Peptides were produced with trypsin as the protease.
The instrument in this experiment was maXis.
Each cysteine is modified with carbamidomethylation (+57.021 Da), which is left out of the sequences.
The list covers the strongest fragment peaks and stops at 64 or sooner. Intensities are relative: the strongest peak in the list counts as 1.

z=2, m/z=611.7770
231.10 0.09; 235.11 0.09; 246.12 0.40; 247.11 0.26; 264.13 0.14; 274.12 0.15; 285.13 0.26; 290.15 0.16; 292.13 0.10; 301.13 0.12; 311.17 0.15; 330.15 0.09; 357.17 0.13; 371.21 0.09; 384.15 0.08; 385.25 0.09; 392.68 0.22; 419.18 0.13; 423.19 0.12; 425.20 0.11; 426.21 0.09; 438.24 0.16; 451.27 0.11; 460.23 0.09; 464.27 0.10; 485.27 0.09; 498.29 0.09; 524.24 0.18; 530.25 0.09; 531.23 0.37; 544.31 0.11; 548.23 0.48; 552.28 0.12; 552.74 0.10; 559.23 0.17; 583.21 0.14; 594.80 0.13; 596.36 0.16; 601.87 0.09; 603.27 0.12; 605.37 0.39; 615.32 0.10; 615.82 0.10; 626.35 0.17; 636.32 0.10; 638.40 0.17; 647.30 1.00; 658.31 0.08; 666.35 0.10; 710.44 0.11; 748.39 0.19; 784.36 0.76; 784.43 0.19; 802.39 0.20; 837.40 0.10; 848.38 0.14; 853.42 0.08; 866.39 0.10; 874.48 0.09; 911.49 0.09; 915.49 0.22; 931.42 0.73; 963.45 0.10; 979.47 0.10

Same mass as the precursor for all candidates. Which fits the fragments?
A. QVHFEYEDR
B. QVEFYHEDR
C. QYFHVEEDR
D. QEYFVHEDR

C
Count the b and y ions that match: 2 for A, 3 for B, 8 for C and 3 for D.

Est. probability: 99%
Assigned peaks: [(647.30, "y5"), (784.36, "y6"), (931.42, "y7"), (548.23, "y4"), (392.68, "y6²⁺"), (559.23, "b4-NH3"), (290.15, "y2"), (274.12, "b2-H2O"), (264.13, "a2"), (419.18, "y3"), (292.13, "b2")]